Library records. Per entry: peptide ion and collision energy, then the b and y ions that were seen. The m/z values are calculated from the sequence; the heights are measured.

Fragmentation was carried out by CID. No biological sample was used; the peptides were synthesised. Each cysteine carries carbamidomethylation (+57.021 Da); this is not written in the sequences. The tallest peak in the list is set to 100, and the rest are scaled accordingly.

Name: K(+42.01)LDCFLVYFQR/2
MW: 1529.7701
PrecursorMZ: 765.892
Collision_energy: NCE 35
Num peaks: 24
284.20 8 b2
303.18 7 y2
399.22 10 b3
450.25 32 y3
459.74 1 b7^2+
541.27 1 b8^2+
559.25 7 b4
566.78 1 y8^2+
613.31 100 y4
614.81 7 b9^2+
678.84 4 b10^2+
680.84 16 y10^2+
706.32 16 b5
712.38 33 y5
819.41 26 b6
825.46 21 y6
918.48 53 b7
972.53 14 y7
1081.54 22 b8
1132.56 9 y8
1228.61 13 b9
1247.59 33 y9
1356.67 8 b10
1360.67 2 y10

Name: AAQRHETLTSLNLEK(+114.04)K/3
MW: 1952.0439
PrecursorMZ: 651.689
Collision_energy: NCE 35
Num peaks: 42
195.13 1 y2^2+
271.14 2 b3
282.65 3 b5^2+
316.19 1 y4^2+
347.17 18 b6^2+
373.21 4 y5^2+
389.25 54 y2
397.70 57 b7^2+
427.24 6 b4
429.76 12 y6^2+
454.24 54 b8^2+
473.27 4 y7^2+
504.76 60 b9^2+
518.29 41 y3
523.80 17 y8^2+
548.28 51 b10^2+
564.30 20 b5
580.34 10 y9^2+
604.82 46 b11^2+
630.86 12 y10^2+
631.38 61 y4
661.84 27 b12^2+
693.34 12 b6
695.38 7 y11^2+
718.39 45 b13^2+
745.42 100 y5
763.91 5 y12^2+
782.91 70 b14^2+
794.39 11 b7
858.50 37 y6
903.98 68 b15^2+
905.99 4 y14^2+
907.47 16 b8
941.51 8 y15^2+
945.54 35 y7
1008.52 7 b9
1046.58 27 y8
1095.55 3 b10
1159.67 4 y9
1208.64 2 b11
1260.72 4 y10
1322.68 1 b12

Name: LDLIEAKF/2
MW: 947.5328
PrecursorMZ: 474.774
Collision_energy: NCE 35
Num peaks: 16
166.09 29 y1
229.12 100 b2
294.18 5 y2
342.20 21 b3
360.72 8 y6^2+
365.22 13 y3
392.23 18 b7^2+
418.23 2 y7^2+
455.29 17 b4
494.26 42 y4
584.33 8 b5
607.34 30 y5
655.37 12 b6
720.43 40 y6
783.46 39 b7
835.46 4 y7

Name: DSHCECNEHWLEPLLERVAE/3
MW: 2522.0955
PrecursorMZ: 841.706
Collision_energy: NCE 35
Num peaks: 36
340.13 3 b3
463.77 6 y8^2+
474.27 4 y4
500.16 2 b4
528.29 1 y9^2+
585.19 25 b9^2+
603.31 7 y5
629.20 3 b5
677.87 41 y11^2+
716.39 9 y6
734.77 34 b11^2+
746.40 4 y12^2+
789.23 2 b6
799.29 88 b12^2+
829.48 7 y7
867.94 2 y14^2+
903.27 2 b7
904.36 6 b14^2+
926.53 100 y8
947.96 8 y15^2+
960.90 5 b15^2+
1012.48 11 y16^2+
1025.43 3 b16^2+
1032.31 9 b8
1055.57 36 y9
1092.50 33 y17^2+
1103.48 2 b17^2+
1153.01 4 b18^2+
1161.03 2 y18^2+
1168.66 27 y10
1169.37 26 b9
1188.53 4 b19^2+
1354.74 10 y11
1355.45 8 b10
1468.54 1 b11
1597.58 2 b12

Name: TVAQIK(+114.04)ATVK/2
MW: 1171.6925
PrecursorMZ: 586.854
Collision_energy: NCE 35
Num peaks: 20
201.12 10 b2
246.18 4 y2
272.16 4 b3
347.23 8 y3
387.25 2 y6^2+
400.22 8 b4
418.27 15 y4
451.28 4 y7^2+
486.80 100 y8^2+
513.30 11 b5
513.80 3 b9^2+
536.33 4 y9^2+
660.40 38 y5
755.44 10 b6
773.49 27 y6
826.48 7 b7
901.55 16 y7
927.53 3 b8
972.58 36 y8
1026.59 8 b9

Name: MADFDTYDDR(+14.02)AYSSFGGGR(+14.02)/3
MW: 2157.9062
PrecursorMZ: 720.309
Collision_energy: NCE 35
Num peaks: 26
303.18 1 y3
318.11 8 b3
360.20 7 y4
465.18 3 b4
507.27 5 y5
543.28 4 y10^2+
580.21 6 b5
594.30 8 y6
600.79 12 y11^2+
622.75 2 b10^2+
658.27 23 b11^2+
681.33 17 y7
739.84 25 y13^2+
783.31 5 b13^2+
790.36 17 y14^2+
826.83 3 b14^2+
844.32 8 b7
847.87 53 y15^2+
900.36 5 b15^2+
915.43 2 y9
921.41 35 y16^2+
928.88 3 b16^2+
959.35 3 b8
978.92 100 y17^2+
1014.44 37 y18^2+
1315.60 1 y12

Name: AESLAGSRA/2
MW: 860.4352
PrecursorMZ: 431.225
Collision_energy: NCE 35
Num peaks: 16
201.09 33 b2
246.16 5 y2
288.12 11 b3
331.19 8 y7^2+
333.19 10 y3
386.70 73 b8^2+
390.21 100 y4
395.71 3 y8^2+
401.20 24 b4
461.25 73 y5
472.24 43 b5
529.26 5 b6
574.33 13 y6
616.29 3 b7
661.36 68 y7
772.39 3 b8

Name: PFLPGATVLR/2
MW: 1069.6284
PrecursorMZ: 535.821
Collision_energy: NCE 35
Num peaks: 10
245.13 34 b2
357.22 4 y7^2+
358.21 37 b3
413.76 13 y8^2+
455.27 1 b4
488.32 2 y4
616.38 3 y6
713.43 100 y7
826.51 17 y8
973.58 2 y9

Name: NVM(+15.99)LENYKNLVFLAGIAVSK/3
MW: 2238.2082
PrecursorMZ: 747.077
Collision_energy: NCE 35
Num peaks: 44
234.14 6 y2
259.17 2 y5^2+
323.20 4 y7^2+
333.21 21 y3
361.15 4 b3
404.25 19 y4
453.28 11 y9^2+
474.24 8 b4
502.81 8 y10^2+
504.74 8 b8^2+
517.33 12 y5
559.35 13 y11^2+
561.77 17 b9^2+
574.36 93 y6
603.28 7 b5
616.37 27 y12^2+
618.31 44 b10^2+
645.39 57 y7
667.84 52 b11^2+
680.42 19 y13^2+
717.32 18 b6
758.48 24 y8
761.95 8 y14^2+
797.92 63 b13^2+
818.97 7 y15^2+
833.44 100 b14^2+
861.95 43 b15^2+
880.39 13 b7
883.50 6 y16^2+
905.55 75 y9
918.49 45 b16^2+
940.04 12 y17^2+
954.01 86 b17^2+
1003.54 43 b18^2+
1004.61 31 y10
1008.48 4 b8
1013.56 12 y18^2+
1047.06 23 b19^2+
1063.09 10 y19^2+
1117.70 2 y11
1122.52 6 b9
1231.74 10 y12
1235.61 6 b10
1334.68 6 b11